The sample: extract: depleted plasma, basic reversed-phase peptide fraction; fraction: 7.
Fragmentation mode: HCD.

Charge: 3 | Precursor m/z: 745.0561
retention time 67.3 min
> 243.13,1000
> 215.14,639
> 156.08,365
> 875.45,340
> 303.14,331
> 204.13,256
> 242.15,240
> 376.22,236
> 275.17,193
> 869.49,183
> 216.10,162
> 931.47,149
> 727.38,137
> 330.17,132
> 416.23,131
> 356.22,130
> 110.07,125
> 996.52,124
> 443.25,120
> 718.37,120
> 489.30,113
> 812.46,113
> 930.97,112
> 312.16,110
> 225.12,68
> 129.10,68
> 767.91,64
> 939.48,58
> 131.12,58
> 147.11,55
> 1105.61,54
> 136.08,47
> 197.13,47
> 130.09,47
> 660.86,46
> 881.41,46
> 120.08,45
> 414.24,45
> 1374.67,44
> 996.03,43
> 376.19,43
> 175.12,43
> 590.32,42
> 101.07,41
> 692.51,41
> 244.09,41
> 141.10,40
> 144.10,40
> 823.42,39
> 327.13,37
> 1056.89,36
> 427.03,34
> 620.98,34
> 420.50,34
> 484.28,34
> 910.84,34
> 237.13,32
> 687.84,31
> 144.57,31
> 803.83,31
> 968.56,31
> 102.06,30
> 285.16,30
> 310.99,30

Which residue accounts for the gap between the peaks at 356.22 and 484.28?
The gap equals 128.06 and corresponds to glutamine (Q), which has a residue mass of 128.06.

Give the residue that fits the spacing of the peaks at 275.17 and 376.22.
That is a gap of 101.05, so it matches threonine (T) (residue mass 101.05).

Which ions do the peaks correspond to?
{"y2": 204.13, "y3": 275.17, "y4": 376.22, "y5": 489.30, "y8": 812.46, "y9": 869.49, "y10": 968.56, "y11": 1105.61, "y13^2": 660.86, "y14^2": 718.37, "y15^2": 767.91, "y17^2": 875.45, "y18^2": 939.48, "y19^2": 996.03, "b2": 243.13, "b3": 356.22, "b4": 484.28, "y16-NH3^2": 823.42, "y18-NH3^2": 930.97, "b2-H2O": 225.12, "a2": 215.14, "int. QS": 216.10, "int. HV": 237.13, "int. IQ": 242.15, "immonium Q": 101.07, "immonium E": 102.06, "immonium H": 110.07, "y18-NH3^2 isotope": 931.47}

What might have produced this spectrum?
LEIQSQVDSQHVGHSVLTAKG
P(correct): 99%

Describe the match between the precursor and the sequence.
Since the calculated m/z is 745.0572, the error works out to -1.5 ppm.

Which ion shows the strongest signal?
m/z 243.13 = b2; the first 2 residues (LE), charge 1+.

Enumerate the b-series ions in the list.
b2, b3 and b4.